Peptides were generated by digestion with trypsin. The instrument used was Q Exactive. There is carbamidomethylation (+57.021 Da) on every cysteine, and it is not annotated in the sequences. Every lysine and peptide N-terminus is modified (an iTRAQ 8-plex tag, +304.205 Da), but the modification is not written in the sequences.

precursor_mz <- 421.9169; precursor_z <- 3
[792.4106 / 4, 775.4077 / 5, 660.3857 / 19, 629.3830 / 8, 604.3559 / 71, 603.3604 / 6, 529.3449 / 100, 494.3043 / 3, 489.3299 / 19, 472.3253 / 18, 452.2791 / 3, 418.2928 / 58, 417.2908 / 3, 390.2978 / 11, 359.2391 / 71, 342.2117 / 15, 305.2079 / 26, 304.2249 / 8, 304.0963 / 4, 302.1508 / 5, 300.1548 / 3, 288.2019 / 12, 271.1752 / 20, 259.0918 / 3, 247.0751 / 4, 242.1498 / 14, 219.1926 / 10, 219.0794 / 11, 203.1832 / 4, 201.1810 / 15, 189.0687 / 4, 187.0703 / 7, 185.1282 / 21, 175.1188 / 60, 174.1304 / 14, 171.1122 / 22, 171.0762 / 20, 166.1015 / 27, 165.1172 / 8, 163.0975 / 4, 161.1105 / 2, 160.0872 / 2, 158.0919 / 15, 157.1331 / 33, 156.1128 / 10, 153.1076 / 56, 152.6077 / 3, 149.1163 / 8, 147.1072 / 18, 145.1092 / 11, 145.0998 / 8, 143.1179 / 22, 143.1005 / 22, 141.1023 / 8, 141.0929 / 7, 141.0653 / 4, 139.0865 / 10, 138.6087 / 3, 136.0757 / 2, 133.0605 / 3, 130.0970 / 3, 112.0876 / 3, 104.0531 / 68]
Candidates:
1) LADMGIAIR (confidence 99%)
Molecular formula: C48[13C]7H98N15[15N]O15S; Precursor neutral mass: 1262.729 Da; Residues whose order the peaks leave open: none
Peak annotations:
y5 529.3449
y3 359.2391
b3 604.3559
imm. M 104.0531
y1 175.1188
b1 418.2928
int IA-CO 157.1331
int GI-CO 143.1179
int GI 171.1122
int IA 185.1282
y2-NH3 271.1752
b2 489.3299
y6 660.3857
y4 472.3253
y3-NH3 342.2117
y1-NH3 158.0919
int GIA 242.1498
y2 288.2019
a1 390.2978
int DM-CO 219.0794
int AD 187.0703
y7 775.4077
int MGI 302.1508
int DMG 304.0963
b5 792.4106
int DM 247.0751
int MG 189.0687
imm. R-NH3 112.0876